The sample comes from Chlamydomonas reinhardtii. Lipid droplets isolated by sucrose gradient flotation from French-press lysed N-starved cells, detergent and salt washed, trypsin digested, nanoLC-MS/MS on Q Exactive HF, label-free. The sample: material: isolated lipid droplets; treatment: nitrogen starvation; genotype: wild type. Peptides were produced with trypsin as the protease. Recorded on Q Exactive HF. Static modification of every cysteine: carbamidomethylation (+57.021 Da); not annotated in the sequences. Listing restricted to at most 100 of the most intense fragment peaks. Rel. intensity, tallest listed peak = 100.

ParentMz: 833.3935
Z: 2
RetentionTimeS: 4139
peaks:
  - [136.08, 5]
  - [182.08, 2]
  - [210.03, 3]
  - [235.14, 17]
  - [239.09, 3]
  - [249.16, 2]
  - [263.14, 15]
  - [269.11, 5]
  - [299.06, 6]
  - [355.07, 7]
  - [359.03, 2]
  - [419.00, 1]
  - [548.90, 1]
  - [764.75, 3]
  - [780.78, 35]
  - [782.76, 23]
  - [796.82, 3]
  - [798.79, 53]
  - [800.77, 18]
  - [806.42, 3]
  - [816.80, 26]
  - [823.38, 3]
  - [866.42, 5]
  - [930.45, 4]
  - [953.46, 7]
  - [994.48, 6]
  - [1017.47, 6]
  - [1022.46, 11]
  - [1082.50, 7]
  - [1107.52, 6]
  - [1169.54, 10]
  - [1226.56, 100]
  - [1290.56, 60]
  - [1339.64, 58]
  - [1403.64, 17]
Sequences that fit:
1. VYLGSESTRSM[Oxidation]GLSY (prob. 90%)
Mods: oxidation on M11 | Mass error: +0.5 ppm | Share of listed intensity explained: 38% | Backbone bonds with an ion: 5 of 14 | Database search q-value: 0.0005 | Organism: Chlamydomonas reinhardtii | Neutral mass: 1664.772 Da
Annotation:
136.08  imm Y
182.08  y1
235.14  a2
263.14  b2
269.11  y2
953.46  y9-CH4SO
1017.47  y9
1169.54  y11-CH4SO
1290.56  y12
1339.64  y13-CH4SO
1403.64  y13